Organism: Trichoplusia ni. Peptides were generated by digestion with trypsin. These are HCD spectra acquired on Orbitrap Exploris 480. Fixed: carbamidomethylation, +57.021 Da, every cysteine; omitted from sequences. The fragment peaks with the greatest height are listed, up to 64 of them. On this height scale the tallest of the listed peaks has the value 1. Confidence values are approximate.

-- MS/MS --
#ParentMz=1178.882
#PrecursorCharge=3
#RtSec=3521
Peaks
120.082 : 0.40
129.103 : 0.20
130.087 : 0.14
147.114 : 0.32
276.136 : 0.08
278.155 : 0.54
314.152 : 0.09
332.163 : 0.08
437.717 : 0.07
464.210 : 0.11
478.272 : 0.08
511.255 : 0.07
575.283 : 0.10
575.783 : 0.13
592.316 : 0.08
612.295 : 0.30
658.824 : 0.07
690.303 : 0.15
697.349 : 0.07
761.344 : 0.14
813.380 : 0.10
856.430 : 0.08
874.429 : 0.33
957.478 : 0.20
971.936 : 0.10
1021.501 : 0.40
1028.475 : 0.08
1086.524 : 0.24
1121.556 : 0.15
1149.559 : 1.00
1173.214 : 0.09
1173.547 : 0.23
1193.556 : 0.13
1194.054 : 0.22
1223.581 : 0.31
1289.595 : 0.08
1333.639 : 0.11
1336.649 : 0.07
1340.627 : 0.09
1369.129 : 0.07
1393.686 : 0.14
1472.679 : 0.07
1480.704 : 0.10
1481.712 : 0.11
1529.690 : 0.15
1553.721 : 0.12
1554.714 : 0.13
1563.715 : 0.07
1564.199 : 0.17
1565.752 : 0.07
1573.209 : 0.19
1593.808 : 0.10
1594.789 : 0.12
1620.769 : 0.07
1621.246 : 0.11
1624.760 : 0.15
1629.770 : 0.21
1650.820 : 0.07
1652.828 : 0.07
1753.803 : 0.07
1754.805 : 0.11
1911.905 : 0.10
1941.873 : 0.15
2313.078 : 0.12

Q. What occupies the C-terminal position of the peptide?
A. Lysine, i.e. K.

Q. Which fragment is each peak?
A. 147.114 (y1 +K), 278.155 (y2 +M), 478.272 (y4 +SI), 592.316 (y5 +N), 856.430 (y7 +TY), 957.478 (y8 +T), 1086.524 (y9 +E), 1223.581 (y10 +H), 612.295 (y10++), 1393.686 (y12 +GI), 697.349 (y12++), 1553.721 (y13 +C), 1624.760 (y14 +A), 1753.803 (y15 +E), 1941.873 (y17 +GM), 1193.556 (y21++), 464.210 (b3 +FRC), 690.303 (b5 +PE), 761.344 (b6 +A), 874.429 (b7 +L), 437.717 (b7++), 1021.501 (b8 +F), 511.255 (b8++), 1149.559 (b9 +Q), 575.283 (b9++), 1333.639 (b11 +PS), 1480.704 (b12 +F), 1593.808 (b13 +L), 1650.820 (b14 +G), 1289.595 (b22++), 129.103 (y1-H2O), 130.087 (y1-NH3), 1563.715 (b27-H2O++), 1564.199 (b27-NH3++), 1121.556 (a9), 1173.214 (precursor-NH3+++), 276.136 (FQ internal), 314.152 (PSF-H2O internal), 332.163 (PSF internal), 120.082 (Imm-F), 575.783 (b9++ M+1), 1173.547 (precursor-NH3+++ M+1), 1194.054 (y21++ M+1), 1481.712 (b12 M+1), 1554.714 (y13 M+1), 1754.805 (y15 M+1)

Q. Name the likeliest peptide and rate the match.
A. FRCPEALFQPSFLGMEACGIHETTYNSIMK, 99%

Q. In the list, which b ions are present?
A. b3, b5, b6, b7, b8, b9, b11, b12, b13, b14 and b22.

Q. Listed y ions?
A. y1, y2, y4, y5, y7, y8, y9, y10, y12, y13, y14, y15, y17 and y21.

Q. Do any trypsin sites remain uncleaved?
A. The enzyme failed to cut after R2, giving a count of 1.